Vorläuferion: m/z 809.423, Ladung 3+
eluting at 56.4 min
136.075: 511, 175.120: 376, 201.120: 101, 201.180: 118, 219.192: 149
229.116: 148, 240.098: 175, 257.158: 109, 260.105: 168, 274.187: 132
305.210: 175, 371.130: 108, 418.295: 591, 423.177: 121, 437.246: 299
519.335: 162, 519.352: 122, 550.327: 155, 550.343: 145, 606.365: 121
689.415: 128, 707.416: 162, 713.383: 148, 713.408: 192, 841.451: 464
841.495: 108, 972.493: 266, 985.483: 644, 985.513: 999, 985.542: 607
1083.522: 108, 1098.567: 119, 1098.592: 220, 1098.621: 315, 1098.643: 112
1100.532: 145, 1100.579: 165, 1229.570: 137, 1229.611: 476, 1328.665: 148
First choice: [iTRAQ8plex]-LTSTYDLVEQMQYLYVR, secure, 99%
Chemical formula: C103[13C]7H172N25[15N]O33S; Explained intensity: 64%; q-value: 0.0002; Precursor neutral mass: 2425.247 Da; Residues the ladder does not order: Y5-D6, E9-Q10
Marked peaks:
175.120,y1
274.187,y2
437.246,y3
550.327,y4
713.408,y5
841.451,y6
972.493,y7
1229.611,y9
1328.665,y10
418.295,b1
519.352,b2
606.365,b3
707.416,b4
985.513,b6
1098.592,b7
257.158,y2-NH3
1083.522,y8-NH3
689.415,b4-H2O
201.120,int(DL-CO)
229.116,int(DL)
260.105,int(QM)
136.075,imm. Y
305.210,whole tag

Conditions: Sample organism: Arachis hypogaea. Proteomic identification and quantitation of peanut shells under different treatment conditions. Samples were iTRAQ-labelled, pooled into two multiplexed sets, and each set was separated into high-pH reversed-phase fractions analysed by LC-MS/MS. Recorded for this sample: run type: fraction series; material: shell; extract: high-pH reversed-phase peptide fraction; itraq channels: mixed treatment conditions. Enzyme used for proteolysis: trypsin. Spectra from TripleTOF 5600.